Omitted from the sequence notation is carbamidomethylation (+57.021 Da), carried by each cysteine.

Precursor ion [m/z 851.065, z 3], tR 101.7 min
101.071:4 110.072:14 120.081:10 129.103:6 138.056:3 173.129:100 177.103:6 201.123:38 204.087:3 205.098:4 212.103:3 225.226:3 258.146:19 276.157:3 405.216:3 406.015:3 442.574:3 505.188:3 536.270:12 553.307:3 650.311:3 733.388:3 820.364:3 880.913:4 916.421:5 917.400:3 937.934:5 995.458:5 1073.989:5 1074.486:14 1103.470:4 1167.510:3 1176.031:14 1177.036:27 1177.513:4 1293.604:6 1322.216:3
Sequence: TVGFGTNN[Deamidated]SEHITYLEHNPYEK
Confidence: likely, 70%
Runners-up: TVGFGTN[Deamidated]NSEHITYLEHNPYEK (long shot, 10%); TVGFGTNNSEHITYLEHN[Deamidated]PYEK (long shot, 5%)
The peaks do not settle the modification site.
Source protein: Cell division cycle 5-like protein (CDC5L, Q99459) | Location: 602-623 | Species: Homo sapiens
Fragment ions for the leading candidate: {"276.16": "y2+", "536.27": "y4+", "650.31": "y5+", "916.42": "y7+", "1293.60": "y10+", "937.93": "y15++", "1073.99": "y18++", "1176.03": "y20++", "201.12": "b2+", "258.15": "b3+", "405.22": "b4+", "129.10": "y1-H2O+", "1167.51": "y20-NH3++", "173.13": "a2+", "177.10": "int(GF-CO)", "205.10": "int(GF)", "212.10": "int(NP)", "110.07": "immonium H", "120.08": "immonium F"}

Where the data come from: Species: Homo sapiens. Sample details: material: cell line. Proteolytic enzyme: trypsin. Spectra were acquired by HCD fragmentation.